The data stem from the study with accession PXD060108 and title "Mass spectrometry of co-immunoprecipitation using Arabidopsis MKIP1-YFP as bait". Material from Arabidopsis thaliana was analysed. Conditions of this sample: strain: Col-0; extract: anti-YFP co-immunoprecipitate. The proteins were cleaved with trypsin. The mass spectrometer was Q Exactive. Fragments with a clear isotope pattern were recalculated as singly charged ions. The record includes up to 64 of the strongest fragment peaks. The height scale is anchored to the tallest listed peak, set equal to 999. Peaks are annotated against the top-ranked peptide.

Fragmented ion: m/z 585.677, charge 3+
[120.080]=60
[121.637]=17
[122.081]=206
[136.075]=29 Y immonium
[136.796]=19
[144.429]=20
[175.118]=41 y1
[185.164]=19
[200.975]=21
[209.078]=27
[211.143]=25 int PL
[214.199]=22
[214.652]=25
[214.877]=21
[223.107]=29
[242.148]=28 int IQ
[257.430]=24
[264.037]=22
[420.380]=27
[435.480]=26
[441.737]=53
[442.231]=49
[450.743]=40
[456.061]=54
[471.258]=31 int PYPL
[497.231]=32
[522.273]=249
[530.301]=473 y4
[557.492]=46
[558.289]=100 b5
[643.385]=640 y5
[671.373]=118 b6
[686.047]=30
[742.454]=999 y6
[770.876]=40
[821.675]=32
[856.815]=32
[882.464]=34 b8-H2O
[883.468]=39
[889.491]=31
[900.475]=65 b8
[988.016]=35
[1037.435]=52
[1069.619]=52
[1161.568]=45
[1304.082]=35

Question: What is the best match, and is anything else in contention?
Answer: SPYPLIQTIVLQNIR (0.99)

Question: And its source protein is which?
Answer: Vacuolar sorting protein 39 (VPS39, Q8L5Y0), residues 259 to 273 (other genes whose proteins hold it: 1).